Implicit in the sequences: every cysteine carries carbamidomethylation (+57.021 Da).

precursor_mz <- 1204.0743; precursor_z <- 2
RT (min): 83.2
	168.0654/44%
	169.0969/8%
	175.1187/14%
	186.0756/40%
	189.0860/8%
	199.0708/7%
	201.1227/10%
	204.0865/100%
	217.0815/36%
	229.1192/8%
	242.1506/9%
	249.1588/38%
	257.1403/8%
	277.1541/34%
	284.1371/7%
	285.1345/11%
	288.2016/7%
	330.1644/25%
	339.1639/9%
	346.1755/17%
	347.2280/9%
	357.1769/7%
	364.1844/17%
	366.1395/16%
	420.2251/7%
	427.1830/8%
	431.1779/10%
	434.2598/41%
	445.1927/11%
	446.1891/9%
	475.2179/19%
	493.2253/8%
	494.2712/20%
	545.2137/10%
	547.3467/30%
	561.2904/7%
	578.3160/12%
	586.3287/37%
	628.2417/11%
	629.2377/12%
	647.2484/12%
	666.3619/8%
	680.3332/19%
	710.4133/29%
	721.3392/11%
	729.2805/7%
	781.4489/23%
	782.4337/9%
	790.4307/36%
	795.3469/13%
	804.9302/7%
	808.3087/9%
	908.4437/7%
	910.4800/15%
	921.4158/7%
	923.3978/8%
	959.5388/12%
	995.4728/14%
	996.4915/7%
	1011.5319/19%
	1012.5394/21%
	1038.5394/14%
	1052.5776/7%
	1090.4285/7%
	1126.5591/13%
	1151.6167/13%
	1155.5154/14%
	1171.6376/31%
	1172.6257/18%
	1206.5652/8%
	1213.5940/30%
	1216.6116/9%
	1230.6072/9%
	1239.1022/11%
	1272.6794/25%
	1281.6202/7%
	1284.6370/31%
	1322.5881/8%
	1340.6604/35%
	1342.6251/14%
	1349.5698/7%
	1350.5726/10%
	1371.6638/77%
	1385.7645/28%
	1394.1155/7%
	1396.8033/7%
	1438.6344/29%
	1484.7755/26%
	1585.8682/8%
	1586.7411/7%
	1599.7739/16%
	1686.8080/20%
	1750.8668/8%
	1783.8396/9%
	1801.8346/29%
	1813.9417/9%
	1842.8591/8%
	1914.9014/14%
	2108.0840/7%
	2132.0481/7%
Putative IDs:
* YLSELDSDISASDTEAYLSSLK (0.99)
Chemical formula: C104H163N23O42 | Theoretical neutral mass: 2406.1326 Da | Matched intensity: 37% | Bond coverage: 18 of 21 | From protein: Rhophilin associated tail protein 1 like (ROPN1L, A0AC11CAZ5) | Position in protein: 174-195 | Observed mass: 2406.134 Da
Matched peaks:
m/z 249.1588: a2
m/z 277.1541: b2
m/z 330.1644: internal LSE
m/z 346.1755: b3-H2O
m/z 347.2280: y3
m/z 364.1844: b3
m/z 431.1779: internal LDSD
m/z 434.2598: y4
m/z 445.1927: internal SELD
m/z 475.2179: b4-H2O
m/z 493.2253: b4
m/z 547.3467: y5
m/z 710.4133: y6
m/z 721.3392: b6
m/z 781.4489: y7
m/z 910.4800: y8
m/z 923.3978: b8
m/z 1011.5319: y9
m/z 1012.5394: y9 iso1
m/z 1126.5591: y10
m/z 1213.5940: y11
m/z 1284.6370: y12
m/z 1371.6638: y13
m/z 1599.7739: y15
m/z 1686.8080: y16
m/z 1783.8396: y17-H2O
m/z 1801.8346: y17
m/z 1914.9014: y18

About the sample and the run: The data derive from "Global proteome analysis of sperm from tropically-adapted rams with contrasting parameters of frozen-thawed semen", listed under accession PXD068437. The sample was taken from Ovis aries. Digestion was done with trypsin. Instrument: Q Exactive Plus.